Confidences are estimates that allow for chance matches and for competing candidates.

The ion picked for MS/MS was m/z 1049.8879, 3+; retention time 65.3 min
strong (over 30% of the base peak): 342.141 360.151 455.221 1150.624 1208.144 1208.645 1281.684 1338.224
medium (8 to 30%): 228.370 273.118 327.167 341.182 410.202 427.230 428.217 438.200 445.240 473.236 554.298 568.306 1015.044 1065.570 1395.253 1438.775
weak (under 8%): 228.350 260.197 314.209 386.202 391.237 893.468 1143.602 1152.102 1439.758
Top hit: SGQSILFDGLTGEQFKRPVTVGYIYMLK, probability 0.90
Molecular formula: C145H227N35O41S | Calculated mass: 3146.6474 Da | Precursor mass error: -1.8 ppm | Backbone bonds with an ion: 11 of 27 | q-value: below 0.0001 | Order not fixed by the main ion series: S1-Q3, G9-L10, G12-I24, L27-K28
Peaks accounted for: 1338.224 y23^2+; 1281.684 y22^2+; 1208.645 y21^2+ isotope; 342.141 b4-H2O; 1150.624 y20^2+; 360.151 b4; 455.221 b5-H2O; 1208.144 y21^2+; 273.118 b3; 1065.570 y18^2+; 445.240 a5; 568.306 b6-H2O; 554.298 y4; 473.236 b5; 1015.044 y17^2+; 260.197 y2; 386.202 int(GQSI); 391.237 y3; 314.209 int(SIL)

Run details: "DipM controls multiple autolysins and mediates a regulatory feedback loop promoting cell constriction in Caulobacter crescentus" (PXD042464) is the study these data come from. The sample is from Caulobacter vibrioides. The sample: strain: NA1000 derivative; material: cells; extract: anti-FLAG co-immunoprecipitation after formaldehyde crosslinking. The proteins were cleaved with trypsin. MS2 spectra: HCD, acquired on Q Exactive Plus.